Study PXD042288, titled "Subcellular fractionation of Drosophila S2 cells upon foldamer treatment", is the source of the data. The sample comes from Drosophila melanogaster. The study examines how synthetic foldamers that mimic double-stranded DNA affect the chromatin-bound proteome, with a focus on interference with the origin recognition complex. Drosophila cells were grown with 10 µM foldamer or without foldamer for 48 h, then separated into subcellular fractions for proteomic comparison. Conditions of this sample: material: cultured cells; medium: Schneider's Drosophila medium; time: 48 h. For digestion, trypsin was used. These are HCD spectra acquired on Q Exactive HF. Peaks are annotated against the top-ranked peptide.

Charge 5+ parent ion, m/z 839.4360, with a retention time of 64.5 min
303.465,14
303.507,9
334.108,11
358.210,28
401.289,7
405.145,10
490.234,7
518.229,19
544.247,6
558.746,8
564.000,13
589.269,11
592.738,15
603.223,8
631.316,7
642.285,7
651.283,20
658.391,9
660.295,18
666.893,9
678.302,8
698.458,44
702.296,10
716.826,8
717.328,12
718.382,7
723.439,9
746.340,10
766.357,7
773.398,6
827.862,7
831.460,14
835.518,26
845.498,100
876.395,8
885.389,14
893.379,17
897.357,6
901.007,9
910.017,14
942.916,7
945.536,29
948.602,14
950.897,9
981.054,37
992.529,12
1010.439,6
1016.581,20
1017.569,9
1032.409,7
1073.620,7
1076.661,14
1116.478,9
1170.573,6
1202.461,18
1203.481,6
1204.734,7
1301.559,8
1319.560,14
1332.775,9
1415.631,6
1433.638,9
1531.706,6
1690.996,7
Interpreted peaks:
401.289  y3
698.458  y6
835.518  y7
948.602  y8
1076.661  y9
1332.775  y11
666.893  y11^2
723.439  y12^2
845.498  y14^2
564.000  y14^3
910.017  y15^2
945.536  y16^2
981.054  y17^2
1016.581  y18^2
603.223  b5
702.296  b6
1032.409  b10
1319.560  b13
1531.706  b15
901.007  y15-18^2
1203.481  b12-17
1301.559  b13-18
1415.631  b14-17
334.108  internal GEM(ox)
405.145  internal AGEM(ox)
Best hit: TQDEEVGDGTTSVIVLAGEM(ox)LAAAEPFLQQQIHPTVIIR (confidence 90%)
Modifications: oxidation on M20
Theoretical neutral mass: 4192.1362 Da
Precursor error: +1.8 ppm
Cleavages seen: 17 of 38
Observed mass: 4192.144 Da
Residues whose order the peaks leave open: T1-E5, G7-T10, T11-V13, I14-V15, L16-L21, P26-F27, P34-V36, I37-R39